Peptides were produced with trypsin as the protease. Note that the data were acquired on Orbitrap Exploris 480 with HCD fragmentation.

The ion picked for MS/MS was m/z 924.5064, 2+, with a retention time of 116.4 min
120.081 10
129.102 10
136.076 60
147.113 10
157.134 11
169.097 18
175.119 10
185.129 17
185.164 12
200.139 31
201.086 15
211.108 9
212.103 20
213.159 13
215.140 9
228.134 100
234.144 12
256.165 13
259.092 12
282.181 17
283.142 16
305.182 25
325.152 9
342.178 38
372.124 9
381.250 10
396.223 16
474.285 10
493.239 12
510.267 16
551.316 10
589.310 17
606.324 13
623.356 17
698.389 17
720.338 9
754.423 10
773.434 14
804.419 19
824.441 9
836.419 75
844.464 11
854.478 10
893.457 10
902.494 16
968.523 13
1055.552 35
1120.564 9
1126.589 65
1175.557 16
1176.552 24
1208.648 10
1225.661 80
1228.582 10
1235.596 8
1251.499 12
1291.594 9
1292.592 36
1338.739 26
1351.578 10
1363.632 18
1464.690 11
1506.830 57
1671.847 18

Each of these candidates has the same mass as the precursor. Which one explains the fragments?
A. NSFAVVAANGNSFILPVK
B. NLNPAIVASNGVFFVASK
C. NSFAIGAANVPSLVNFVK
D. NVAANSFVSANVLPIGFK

B: NLNPAIVASNGVFFVASK. Matches (b and y ions) = 1 for A, 16 for B, 1 for C and 1 for D.

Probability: 99%
Peak identities:
m/z 147.113: y1
m/z 234.144: y2
m/z 305.182: y3
m/z 551.316: y5
m/z 698.389: y6
m/z 854.478: y8
m/z 968.523: y9
m/z 1055.552: y10
m/z 1126.589: y11
m/z 1225.661: y12
m/z 1338.739: y13
m/z 1506.830: y15
m/z 228.134: b2
m/z 342.178: b3
m/z 510.267: b5
m/z 623.356: b6
m/z 129.102: y1-H2O
m/z 211.108: b2-NH3
m/z 325.152: b3-NH3
m/z 493.239: b5-NH3
m/z 606.324: b6-NH3
m/z 200.139: a2
m/z 169.097: internal PA
m/z 185.164: internal IV-CO
m/z 212.103: internal NP
m/z 213.159: internal IV
m/z 282.181: internal PAI
m/z 283.142: internal NPA
m/z 381.250: internal PAIV
m/z 396.223: internal LNPA
m/z 120.081: imm. F
Likely also present: ALAETAGDM[Oxidation]EAAIDWLR, 2+, precursor 924.95. Ions: y1 175.119, b2 185.129, b3 256.165, y3 474.285, y4 589.310, y6 773.434, y7 844.464, y11 1292.592, y12 1363.632